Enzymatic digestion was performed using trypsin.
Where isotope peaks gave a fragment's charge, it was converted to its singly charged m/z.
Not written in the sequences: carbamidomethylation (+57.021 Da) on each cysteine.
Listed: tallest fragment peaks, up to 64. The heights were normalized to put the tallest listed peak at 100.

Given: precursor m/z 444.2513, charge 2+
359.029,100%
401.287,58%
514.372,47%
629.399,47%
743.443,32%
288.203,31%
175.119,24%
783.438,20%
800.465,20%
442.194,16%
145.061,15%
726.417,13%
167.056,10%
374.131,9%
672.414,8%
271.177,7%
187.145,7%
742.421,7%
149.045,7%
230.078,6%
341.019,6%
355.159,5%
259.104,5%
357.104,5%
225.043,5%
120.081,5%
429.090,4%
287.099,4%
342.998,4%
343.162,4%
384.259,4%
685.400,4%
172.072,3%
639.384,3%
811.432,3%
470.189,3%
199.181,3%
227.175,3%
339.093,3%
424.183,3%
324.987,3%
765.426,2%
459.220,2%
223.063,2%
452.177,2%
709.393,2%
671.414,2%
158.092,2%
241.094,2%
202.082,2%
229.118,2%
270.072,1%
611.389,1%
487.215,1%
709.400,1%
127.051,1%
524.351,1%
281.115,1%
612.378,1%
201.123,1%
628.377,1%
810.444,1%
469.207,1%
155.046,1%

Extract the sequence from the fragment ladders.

The neutral mass calculated from the precursor m/z 444.2513 and charge 2+ is 886.488 Da.

y ladder as read from the C-terminus, with water plus a proton (19.018) as the base:
y1 175.119: +156.101 = R
y2 288.203: +113.084 = L/I
y3 401.287: +113.084 = L/I
y4 514.372: +113.085 = L/I
y5 629.399: +115.027 = D
y6 743.443: +114.044 = N
y7 800.465: +57.022 = G
The gap from the last y ion to the whole peptide (MH+) is 87.03, which corresponds to S

b series, N-terminal residue first, counted from a proton (1.007):
b2 145.061: +144.054 = a mass that would fit G + S
b3 259.104: +114.043 = N
b4 374.131: +115.027 = D
b5 487.215: +113.084 = L/I
Delta (MH+ - H2O - last b): 382.27 = residues not identified by this step

The match is the peptide SGNDLIIR. Its calculated mass is 886.487 Da. The masses do not tell L from I, so that choice is not read from the ladders.

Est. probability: 0.99
Annotated peaks: 175.119: y1+ +R, 288.203: y2+ +I, 401.287: y3+ +I, 514.372: y4+ +L, 629.399: y5+ +D, 743.443: y6+ +N, 800.465: y7+ +G, 145.061: b2+ +SG, 259.104: b3+ +N, 374.131: b4+ +D, 487.215: b5+ +L, 158.092: y1-NH3+, 271.177: y2-NH3+, 384.259: y3-NH3+, 611.389: y5-H2O+, 612.378: y5-NH3+, 726.417: y6-NH3+, 783.438: y7-NH3+, 127.051: b2-H2O+, 241.094: b3-H2O+, 357.104: b4-NH3+, 469.207: b5-H2O+, 470.189: b5-NH3+, 459.220: a5+, 172.072: internal-GN, 199.181: internal-LI-CO, 201.123: internal-DL-CO, 202.082: internal-ND-CO, 227.175: internal-LI, 229.118: internal-DL, 230.078: internal-ND, 287.099: internal-GND, 343.162: internal-NDL